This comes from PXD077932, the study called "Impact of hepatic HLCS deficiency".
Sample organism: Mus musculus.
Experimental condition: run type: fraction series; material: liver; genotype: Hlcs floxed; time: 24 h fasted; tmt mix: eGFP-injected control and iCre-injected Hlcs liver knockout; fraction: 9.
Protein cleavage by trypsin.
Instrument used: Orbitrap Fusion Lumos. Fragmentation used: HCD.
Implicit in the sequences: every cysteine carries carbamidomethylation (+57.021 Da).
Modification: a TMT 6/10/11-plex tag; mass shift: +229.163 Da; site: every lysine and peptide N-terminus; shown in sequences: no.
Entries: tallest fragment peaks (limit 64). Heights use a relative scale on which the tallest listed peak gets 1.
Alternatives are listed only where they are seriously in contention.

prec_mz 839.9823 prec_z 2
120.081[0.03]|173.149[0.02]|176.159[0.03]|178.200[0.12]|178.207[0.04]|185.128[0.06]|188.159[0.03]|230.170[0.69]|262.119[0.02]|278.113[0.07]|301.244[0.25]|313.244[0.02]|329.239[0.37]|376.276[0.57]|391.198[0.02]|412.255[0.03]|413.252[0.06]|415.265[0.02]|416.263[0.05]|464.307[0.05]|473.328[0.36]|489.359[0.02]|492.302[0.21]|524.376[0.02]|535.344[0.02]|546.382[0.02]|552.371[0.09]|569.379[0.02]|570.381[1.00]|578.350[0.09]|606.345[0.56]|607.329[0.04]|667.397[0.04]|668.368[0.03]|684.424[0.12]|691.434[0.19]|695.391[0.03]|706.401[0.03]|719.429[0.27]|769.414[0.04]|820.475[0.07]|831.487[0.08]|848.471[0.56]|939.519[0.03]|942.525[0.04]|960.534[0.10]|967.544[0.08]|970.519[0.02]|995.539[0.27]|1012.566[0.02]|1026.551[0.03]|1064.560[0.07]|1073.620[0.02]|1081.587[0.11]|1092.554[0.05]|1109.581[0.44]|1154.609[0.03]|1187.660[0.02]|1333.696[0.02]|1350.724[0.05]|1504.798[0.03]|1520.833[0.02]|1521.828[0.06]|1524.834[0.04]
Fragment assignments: 376.28 (y1), 473.33 (y2), 570.38 (y3), 684.42 (y4), 831.49 (y5), 960.53 (y6), 1073.62 (y7), 1187.66 (y8), 1350.72 (y9), 329.24 (b1), 492.30 (b2), 606.35 (b3), 719.43 (b4), 848.47 (b5), 995.54 (b6), 1109.58 (b7), 552.37 (y3-H2O), 667.40 (y4-NH3), 942.53 (y6-H2O), 1333.70 (y9-NH3), 1092.55 (b7-NH3), 301.24 (a1), 464.31 (a2), 578.35 (a3), 691.43 (a4), 820.48 (a5), 967.54 (a6), 1081.59 (a7), 262.12 (internal FN), 278.11 (internal YN), 391.20 (internal YNI), 120.08 (imm(F)), 230.17 (whole tag)
Ranked matches:
1. VYNIEFNPPK | very high, 99%
Molecular formula: C74[13C]8H125N15[15N]2O20; Calculated mass: 1677.9496 Da; Precursor error: +0.3 ppm; Cleavages seen: 9 of 9; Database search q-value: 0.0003; Protein match: GTP:AMP phosphotransferase AK3, mitochondrial (Ak3, Q9WTP7); Location: 137-146; Organism: Mus musculus